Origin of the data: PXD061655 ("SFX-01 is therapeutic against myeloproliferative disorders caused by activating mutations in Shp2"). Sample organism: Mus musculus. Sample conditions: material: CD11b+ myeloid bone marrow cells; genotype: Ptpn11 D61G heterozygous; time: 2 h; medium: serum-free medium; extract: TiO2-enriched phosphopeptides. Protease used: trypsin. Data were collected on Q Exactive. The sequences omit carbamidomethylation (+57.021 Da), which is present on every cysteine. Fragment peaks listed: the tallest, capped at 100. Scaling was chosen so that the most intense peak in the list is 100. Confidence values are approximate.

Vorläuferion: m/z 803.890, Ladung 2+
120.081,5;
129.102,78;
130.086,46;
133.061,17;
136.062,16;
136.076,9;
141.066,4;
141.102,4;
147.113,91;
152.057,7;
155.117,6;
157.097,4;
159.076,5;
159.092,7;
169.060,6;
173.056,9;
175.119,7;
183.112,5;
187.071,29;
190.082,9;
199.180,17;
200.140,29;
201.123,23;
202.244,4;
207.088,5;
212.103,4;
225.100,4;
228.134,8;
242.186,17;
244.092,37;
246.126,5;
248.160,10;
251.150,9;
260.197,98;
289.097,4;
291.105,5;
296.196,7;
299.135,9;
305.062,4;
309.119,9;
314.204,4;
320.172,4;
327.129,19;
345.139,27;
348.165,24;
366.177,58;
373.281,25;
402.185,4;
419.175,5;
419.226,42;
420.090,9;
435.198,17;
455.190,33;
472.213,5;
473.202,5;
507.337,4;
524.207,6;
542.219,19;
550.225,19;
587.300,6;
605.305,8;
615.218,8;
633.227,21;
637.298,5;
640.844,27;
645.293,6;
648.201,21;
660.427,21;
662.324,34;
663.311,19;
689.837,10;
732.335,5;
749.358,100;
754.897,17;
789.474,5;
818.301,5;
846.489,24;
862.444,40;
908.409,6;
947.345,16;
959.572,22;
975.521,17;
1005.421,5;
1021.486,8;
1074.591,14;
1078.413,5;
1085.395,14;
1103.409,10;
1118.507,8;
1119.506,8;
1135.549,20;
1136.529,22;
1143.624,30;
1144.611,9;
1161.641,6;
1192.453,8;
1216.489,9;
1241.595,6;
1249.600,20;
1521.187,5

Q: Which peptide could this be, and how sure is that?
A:
#1 DLHS[Phospho]DLGESSLILK	99%

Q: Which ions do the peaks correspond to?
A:
- y1-H2O, 129.102
- y1-NH3, 130.086
- y1, 147.113
- int. GE-CO, 159.076
- int. GE-H2O, 169.060
- int. GE, 187.071
- a2, 201.123
- y2-H2O, 242.186
- int. LH, 251.150
- y2, 260.197
- int. HS[Phospho], 305.062
- b3-H2O, 348.165
- b3, 366.177
- y3, 373.281
- int. HS[Phospho]D, 420.090
- b4-H3PO4, 435.198
- b5-H3PO4, 550.225
- y12-H3PO4++, 640.844
- b5, 648.201
- y6, 660.427
- b6-H3PO4, 663.311
- y12++, 689.837
- parent-H3PO4++, 754.897
- y7, 789.474
- b7, 818.301
- y8, 846.489
- b8, 947.345
- y9, 959.572
- y10, 1074.591
- b10-H2O, 1103.409
- b11-H3PO4, 1136.529
- y11-H3PO4, 1143.624
- b11-H2O, 1216.489
- y11, 1241.595
- b12-H3PO4, 1249.600

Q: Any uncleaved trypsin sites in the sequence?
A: Zero missed sites.